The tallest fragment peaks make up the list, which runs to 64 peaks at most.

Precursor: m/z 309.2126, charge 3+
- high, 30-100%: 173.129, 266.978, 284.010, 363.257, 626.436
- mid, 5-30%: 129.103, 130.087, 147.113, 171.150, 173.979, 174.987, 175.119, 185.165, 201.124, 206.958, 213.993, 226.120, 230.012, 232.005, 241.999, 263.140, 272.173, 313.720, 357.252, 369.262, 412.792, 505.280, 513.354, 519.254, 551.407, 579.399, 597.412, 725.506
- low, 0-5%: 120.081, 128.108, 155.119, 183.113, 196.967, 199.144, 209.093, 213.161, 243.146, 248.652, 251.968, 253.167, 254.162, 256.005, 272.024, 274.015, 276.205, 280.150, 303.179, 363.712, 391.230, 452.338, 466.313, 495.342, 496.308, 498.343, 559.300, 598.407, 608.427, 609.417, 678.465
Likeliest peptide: TVVLRPLK
Probability: 99%
Modifications: none
Formula: C43H80N12O10
Monoisotopic mass: 924.6120 Da
Mass error: +4.2 ppm
Backbone bonds with an ion: 6 of 7
Species: Homo sapiens
Observed mass: 924.616 Da
Order taken from the database: P6-L7
Explained peaks:
129.103 y1-18
130.087 y1-17
147.113 y1
173.129 a2
183.113 b2-18
201.124 b2
313.720 y5^2
357.252 y3
363.257 y6^2
369.262 int. VLR
412.792 y7^2
466.313 int. VLRP
495.342 y4-18
513.354 y4
609.417 y5-17
626.436 y5
725.506 y6

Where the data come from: This sample is of Homo sapiens origin. Ions fragmented via HCD.